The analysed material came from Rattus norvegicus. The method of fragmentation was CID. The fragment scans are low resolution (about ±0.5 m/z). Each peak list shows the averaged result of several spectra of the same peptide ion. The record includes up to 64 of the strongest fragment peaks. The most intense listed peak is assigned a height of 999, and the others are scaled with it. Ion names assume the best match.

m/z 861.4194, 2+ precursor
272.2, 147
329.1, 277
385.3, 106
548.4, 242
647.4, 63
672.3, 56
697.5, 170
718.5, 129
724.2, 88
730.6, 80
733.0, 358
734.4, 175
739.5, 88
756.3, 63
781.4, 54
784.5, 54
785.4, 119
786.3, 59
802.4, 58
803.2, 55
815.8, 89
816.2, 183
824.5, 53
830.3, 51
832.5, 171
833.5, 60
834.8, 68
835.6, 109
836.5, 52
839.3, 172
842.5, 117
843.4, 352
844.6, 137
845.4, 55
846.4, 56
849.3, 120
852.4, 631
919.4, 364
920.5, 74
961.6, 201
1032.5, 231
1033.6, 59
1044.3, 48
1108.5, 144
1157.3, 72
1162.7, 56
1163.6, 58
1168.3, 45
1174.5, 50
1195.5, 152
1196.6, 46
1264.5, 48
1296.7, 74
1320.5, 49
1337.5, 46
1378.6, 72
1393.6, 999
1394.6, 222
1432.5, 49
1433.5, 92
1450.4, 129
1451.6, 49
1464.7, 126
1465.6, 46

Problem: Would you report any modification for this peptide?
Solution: Yes, list carbamidomethylation on C1.

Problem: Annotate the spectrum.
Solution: 272.2: y2, 385.3: y3, 548.4: y4, 718.5: y6, 832.5: y7, 961.6: y8, 1108.5: y9, 1195.5: y10, 1296.7: y11, 1393.6: y12, 697.5: y12 2+, 1464.7: y13, 733.0: y13 2+, 781.4: y14 2+, 329.1: b3, 1174.5: b11, 1337.5: b12, 1450.4: b13, 1044.3: b10-NH3, 1320.5: b12-NH3, 1432.5: b13-H2O, 1433.5: b13-NH3, 852.4: prec-H2O 2+, 833.5: y7 M+1, 1196.6: y10 M+1, 1394.6: y12 M+1, 1451.6: b13 M+1, 1465.6: y13 M+1

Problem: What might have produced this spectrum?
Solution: C[Carbamidomethyl]PAPTSFENGIYIPR
P(correct): 99%
Runners-up: nothing close

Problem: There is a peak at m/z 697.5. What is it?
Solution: For m/z 697.5, the assignment is y12 2+: the last 12 residues (PTSFENGIYIPR), charge 2+.

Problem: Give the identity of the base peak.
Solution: Ion y12 is the peak at m/z 1393.6: the last 12 residues (PTSFENGIYIPR), charge 1+.

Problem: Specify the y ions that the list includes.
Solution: y2, y3, y4, y6, y7, y8, y9, y10, y11, y12, y13 and y14.